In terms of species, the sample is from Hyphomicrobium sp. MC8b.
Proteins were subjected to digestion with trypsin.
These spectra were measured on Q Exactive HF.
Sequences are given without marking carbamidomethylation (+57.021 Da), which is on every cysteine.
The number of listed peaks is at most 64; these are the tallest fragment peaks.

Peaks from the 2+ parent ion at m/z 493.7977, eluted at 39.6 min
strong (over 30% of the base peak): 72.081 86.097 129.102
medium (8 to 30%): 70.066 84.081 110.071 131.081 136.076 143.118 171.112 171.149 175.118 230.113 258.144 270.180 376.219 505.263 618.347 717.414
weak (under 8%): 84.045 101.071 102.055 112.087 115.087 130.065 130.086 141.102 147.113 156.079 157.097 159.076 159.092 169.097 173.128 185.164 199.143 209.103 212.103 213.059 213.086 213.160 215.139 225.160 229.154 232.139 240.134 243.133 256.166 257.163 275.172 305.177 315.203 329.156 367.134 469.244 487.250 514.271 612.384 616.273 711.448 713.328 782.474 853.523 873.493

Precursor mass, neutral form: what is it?
The calculation (m/z − 1.00728) × 2 returns 985.581 Da.

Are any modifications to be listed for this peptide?
Negative.

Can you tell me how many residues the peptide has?
Number of residues: 9.

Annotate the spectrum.
imm. L/I (86.097), imm. V (72.081), y1-H2O (129.102), imm. K-NH3 (84.081), b2 (171.112), y3 (376.219), y5 (618.347), y2-NH3 (258.144), internal VV-CO (171.149), b3 (270.180), internal TQ (230.113), y6 (717.414), a2 (143.118), y4 (505.263), y1 (147.113), internal LE (243.133), internal GVV (256.166), internal VL (213.160), imm. E (102.055), imm. E-H2O (84.045), internal VL-CO (185.164), y2 (275.172), y2-H2O (257.163), imm. Q (101.071), y1-NH3 (130.086), internal LE-CO (215.139), y4-H2O (487.250), internal GV (157.097), internal VV (199.143), internal TQ-H2O (212.103)

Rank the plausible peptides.
LGVVLETQK
ID confidence: 99%
Alternatives: none in contention

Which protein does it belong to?
Penicillin-binding protein 1A (SAMN04488557_2425, A0A1I7NJG1, Hyphomicrobium facile), residues 377 to 385 (not unique: other genes encoding it, 1).

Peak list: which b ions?
b2 and b3.